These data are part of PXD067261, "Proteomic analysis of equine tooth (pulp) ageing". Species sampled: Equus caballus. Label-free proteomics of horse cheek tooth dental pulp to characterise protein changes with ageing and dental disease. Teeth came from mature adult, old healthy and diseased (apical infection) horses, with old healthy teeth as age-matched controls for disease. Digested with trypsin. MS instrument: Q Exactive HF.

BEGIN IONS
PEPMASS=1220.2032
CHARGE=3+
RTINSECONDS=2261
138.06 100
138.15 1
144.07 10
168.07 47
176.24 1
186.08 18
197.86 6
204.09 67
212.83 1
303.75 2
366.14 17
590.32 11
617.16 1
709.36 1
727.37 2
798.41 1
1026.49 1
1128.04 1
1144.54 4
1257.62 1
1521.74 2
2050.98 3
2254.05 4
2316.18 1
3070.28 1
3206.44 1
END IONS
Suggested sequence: SSLNQTYIC[Carbamidomethyl]SVAHPASSTK with an N-glycan of about 1607 Da, composition not settled, taking the precursor as the M+1 isotope peak, very likely
Precursor neutral mass: 3657.588 Da
Marked peaks: 138.06 -> HexNAc fragment, 204.09 -> HexNAc, 168.07 -> HexNAc-2H2O, 186.08 -> HexNAc-H2O, 366.14 -> HexHexNAc, 590.32 -> y6, 144.07 -> HexNAc fragment, 2254.05 -> Y1, 1144.54 -> y11, 2050.98 -> Y0, 1521.74 -> y14, 727.37 -> y7, 798.41 -> y8, 1257.62 -> y12, 709.36 -> y7-18